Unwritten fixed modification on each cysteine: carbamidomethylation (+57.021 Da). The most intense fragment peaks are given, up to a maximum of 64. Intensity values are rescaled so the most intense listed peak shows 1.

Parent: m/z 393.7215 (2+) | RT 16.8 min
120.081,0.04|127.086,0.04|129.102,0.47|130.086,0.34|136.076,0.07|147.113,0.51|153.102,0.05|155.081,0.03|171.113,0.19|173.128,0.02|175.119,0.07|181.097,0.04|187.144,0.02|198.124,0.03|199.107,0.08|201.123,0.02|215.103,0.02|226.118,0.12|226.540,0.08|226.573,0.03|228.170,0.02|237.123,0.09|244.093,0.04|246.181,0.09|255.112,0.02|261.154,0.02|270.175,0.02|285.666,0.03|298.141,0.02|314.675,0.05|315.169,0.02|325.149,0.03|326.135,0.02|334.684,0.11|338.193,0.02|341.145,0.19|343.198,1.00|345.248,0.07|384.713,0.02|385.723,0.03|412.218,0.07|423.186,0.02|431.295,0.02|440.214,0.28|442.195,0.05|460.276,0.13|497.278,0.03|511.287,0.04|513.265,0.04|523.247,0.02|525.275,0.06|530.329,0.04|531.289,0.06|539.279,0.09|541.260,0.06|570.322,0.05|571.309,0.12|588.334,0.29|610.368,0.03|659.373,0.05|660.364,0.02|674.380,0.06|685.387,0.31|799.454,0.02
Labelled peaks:
* 147.113 = y1
* 246.181 = y2
* 345.248 = y3
* 460.276 = y4
* 588.334 = y5
* 685.387 = y6
* 343.198 = y6(2+)
* 199.107 = b2
* 442.195 = b4
* 541.260 = b5
* 129.102 = y1-18
* 130.086 = y1-17
* 228.170 = y2-18
* 570.322 = y5-18
* 571.309 = y5-17
* 285.666 = y5-18(2+)
* 334.684 = y6-17(2+)
* 181.097 = b2-18
* 523.247 = b5-18
* 171.113 = a2
* 513.265 = a5
* 384.713 = precursor-18(2+)
* 198.124 = PQ-28 internal
* 215.103 = DV internal
* 226.118 = PQ internal
* 244.093 = QD internal
* 341.145 = PQD internal
* 440.214 = PQDV internal
* 539.279 = PQDVV internal
Plausible peptides:
1. TPQDVVK, 0.99
Chemical formula: C34H59N9O12 | Precursor mass error: +0.2 ppm | Protein match: 2-oxoacid:ferredoxin oxidoreductase, beta subunit (Ferpe_0350, H9UAE8) | Peptide ends: one end was not made by the enzyme | Order taken from the database: none

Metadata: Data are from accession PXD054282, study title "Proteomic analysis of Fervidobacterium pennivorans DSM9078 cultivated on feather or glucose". The sample was sourced from Fervidobacterium pennivorans DSM 9078. Digestion: trypsin. Note that the instrument was Orbitrap Exploris 480.